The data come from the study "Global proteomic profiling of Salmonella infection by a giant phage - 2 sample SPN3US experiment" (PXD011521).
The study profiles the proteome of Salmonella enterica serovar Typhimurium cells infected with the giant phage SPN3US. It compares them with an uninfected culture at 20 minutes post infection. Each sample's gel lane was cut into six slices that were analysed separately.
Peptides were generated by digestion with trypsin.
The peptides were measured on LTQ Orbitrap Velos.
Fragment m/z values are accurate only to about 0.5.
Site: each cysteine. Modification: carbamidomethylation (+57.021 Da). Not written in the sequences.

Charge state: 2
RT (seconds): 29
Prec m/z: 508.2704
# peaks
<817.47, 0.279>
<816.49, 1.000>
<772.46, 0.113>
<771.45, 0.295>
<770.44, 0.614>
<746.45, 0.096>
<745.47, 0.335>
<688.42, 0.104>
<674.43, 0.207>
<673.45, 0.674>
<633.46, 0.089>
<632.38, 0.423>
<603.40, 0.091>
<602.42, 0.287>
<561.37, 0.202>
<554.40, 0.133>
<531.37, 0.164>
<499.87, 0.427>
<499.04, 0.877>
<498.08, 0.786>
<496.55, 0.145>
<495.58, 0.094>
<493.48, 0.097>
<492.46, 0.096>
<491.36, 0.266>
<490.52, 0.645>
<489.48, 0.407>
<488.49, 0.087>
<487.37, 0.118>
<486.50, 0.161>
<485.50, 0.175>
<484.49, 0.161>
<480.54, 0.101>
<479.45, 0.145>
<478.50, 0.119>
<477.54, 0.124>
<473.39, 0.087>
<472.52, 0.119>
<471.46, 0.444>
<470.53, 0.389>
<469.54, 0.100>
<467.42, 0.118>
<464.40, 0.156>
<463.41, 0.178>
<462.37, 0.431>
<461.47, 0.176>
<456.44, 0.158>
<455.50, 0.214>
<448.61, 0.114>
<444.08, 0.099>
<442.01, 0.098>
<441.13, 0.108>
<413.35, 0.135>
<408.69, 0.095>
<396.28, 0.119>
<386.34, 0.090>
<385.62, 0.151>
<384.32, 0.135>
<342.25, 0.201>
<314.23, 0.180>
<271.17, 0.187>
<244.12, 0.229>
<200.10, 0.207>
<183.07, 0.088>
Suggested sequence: AQALAVAEDK (almost certain)
Modified residues: none | Theoretical neutral mass: 1014.5346 Da | Precursor mass error: -8.2 ppm | Intensity explained: 31% | Bonds covered: 5 of 9 | Neutral mass: 1014.526 Da
Labelled peaks:
ion	m/z
b2-NH3	183.07
b2	200.10
b3	271.17
b4	384.32
y4	462.37
y4 isotope	463.41
p-H2O++	499.04
b6	554.40
y5	561.37
y6	632.38
y6 isotope	633.46
y7	745.47
y7 isotope	746.45
y8	816.49
y8 isotope	817.47